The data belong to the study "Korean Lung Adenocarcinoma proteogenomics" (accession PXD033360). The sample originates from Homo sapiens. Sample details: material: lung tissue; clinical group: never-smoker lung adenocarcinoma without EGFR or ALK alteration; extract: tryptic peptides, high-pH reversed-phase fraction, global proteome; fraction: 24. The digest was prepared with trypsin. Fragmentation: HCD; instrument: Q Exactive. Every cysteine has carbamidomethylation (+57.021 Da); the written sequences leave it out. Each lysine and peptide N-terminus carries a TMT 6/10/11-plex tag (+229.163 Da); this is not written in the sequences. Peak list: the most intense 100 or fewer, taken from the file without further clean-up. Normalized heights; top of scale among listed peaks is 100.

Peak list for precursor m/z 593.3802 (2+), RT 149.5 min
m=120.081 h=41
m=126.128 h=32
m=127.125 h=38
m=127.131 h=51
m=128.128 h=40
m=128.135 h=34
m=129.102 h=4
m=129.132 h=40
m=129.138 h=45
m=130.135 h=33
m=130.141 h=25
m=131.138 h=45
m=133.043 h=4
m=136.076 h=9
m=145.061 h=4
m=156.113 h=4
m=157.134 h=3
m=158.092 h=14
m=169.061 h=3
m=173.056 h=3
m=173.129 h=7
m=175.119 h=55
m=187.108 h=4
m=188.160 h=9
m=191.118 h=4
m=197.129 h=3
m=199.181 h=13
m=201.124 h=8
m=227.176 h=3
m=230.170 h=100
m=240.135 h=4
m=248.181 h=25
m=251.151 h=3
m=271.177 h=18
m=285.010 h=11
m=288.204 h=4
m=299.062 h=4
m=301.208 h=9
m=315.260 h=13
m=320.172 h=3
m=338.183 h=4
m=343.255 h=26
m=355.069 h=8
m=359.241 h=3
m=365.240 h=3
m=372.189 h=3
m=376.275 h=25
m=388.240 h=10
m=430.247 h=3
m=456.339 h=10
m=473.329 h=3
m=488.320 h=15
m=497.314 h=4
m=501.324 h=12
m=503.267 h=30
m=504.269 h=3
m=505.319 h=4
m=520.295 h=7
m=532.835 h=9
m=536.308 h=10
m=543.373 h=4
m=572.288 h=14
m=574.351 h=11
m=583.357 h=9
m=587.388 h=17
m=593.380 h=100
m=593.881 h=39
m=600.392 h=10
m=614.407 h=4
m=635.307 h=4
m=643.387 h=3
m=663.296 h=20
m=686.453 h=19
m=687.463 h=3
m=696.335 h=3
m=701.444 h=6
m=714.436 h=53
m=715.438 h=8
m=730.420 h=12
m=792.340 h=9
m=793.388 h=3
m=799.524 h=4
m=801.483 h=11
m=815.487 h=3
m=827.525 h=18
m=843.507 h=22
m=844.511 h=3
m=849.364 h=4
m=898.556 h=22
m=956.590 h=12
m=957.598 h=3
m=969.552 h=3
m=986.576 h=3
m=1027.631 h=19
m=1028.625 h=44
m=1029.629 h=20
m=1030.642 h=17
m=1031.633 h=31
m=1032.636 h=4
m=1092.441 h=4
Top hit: LLSGNLALR - 99%
Modified residues: only the fixed ones; Elemental formula: C50[13C]4H97N14[15N]O14; Calculated monoisotopic mass: 1184.7444 Da; Precursor mass error: +1.2 ppm; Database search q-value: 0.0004; Organism: Homo sapiens; Order not fixed by the main ion series: none
Peaks accounted for: 126.128 -> reporter ion, 127.125 -> reporter ion, 127.131 -> reporter ion, 128.128 -> reporter ion, 128.135 -> reporter ion, 129.132 -> reporter ion, 129.138 -> reporter ion, 130.135 -> reporter ion, 130.141 -> reporter ion, 131.138 -> reporter ion, 158.092 -> y1-NH3, 175.119 -> y1, 230.170 -> intact tag, 271.177 -> y2-NH3, 288.204 -> y2, 315.260 -> a1, 343.255 -> b1, 359.241 -> y3, 372.189 -> int. LSGN, 456.339 -> b2, 543.373 -> b3, 593.380 -> precursor²⁺, 593.881 -> precursor²⁺ iso1, 600.392 -> b4, 643.387 -> y6, 714.436 -> b5, 715.438 -> b5 iso1, 730.420 -> y7, 799.524 -> a6, 827.525 -> b6, 843.507 -> y8, 844.511 -> y8 iso1, 898.556 -> b7